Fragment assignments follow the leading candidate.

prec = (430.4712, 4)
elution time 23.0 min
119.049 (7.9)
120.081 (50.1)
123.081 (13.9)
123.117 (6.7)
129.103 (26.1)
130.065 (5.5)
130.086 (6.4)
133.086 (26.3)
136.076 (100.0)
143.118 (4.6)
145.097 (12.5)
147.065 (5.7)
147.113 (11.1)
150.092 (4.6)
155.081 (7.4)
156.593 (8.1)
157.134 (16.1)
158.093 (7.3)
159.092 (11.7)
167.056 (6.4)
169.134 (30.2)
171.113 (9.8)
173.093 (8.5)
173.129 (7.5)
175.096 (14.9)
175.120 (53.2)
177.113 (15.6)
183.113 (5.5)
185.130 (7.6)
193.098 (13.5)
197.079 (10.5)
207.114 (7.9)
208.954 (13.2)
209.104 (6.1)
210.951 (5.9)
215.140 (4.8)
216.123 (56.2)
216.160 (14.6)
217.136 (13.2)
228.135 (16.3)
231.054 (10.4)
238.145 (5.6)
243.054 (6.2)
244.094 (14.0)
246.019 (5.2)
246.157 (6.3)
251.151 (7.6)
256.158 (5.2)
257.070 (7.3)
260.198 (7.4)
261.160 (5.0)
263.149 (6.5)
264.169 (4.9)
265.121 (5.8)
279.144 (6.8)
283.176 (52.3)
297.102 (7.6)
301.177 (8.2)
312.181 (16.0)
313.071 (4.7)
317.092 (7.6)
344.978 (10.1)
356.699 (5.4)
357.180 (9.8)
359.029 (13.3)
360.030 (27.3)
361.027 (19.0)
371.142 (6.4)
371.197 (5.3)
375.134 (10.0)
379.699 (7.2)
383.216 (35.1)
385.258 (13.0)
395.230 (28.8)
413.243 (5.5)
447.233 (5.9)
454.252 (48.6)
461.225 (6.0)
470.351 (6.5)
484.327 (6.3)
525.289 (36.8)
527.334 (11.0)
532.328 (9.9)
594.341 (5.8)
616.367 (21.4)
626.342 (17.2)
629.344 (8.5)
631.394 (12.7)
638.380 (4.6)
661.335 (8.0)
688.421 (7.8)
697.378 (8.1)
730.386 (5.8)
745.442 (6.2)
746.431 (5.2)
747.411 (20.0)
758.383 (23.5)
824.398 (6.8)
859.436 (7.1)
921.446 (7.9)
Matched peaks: 175.120 is y1 +R | 312.181 is y2 +H | 156.593 is y2^2 | 383.216 is y3 +A | 454.252 is y4 +A | 525.289 is y5 +A | 263.149 is y5^2 | 626.342 is y6 +T | 697.378 is y7 +A | 730.386 is b6 | 859.436 is b7 +E | 158.093 is y1-NH3 | 356.699 is b6-H2O^2 | 357.180 is b6-NH3^2 | 171.113 is a2 | 629.344 is internal PDRLF | 758.383 is internal PDRLFE | 120.081 is imm F | 136.076 is imm Y
Candidate: TPDRLFEYATAAAHR - 99%
Modifications: none
Elemental formula: C76H115N23O23
Error: +1.2 ppm
Bonds covered: 9 of 14
Taxon: Nitrospira moscoviensis
Order not shown by the fragments: T1-F6

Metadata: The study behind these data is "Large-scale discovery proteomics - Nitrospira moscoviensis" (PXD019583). Source organism: Nitrospira moscoviensis. Sample conditions: strain: M-1; genome: NZ_CP011801.1; material: cells; medium: NOB mineral salts medium with nitrite; setting: membrane bioreactor, steady state; extract: membrane protein fraction (DDM solubilised). Digested with trypsin. Tandem mass spectra were obtained on Q Exactive.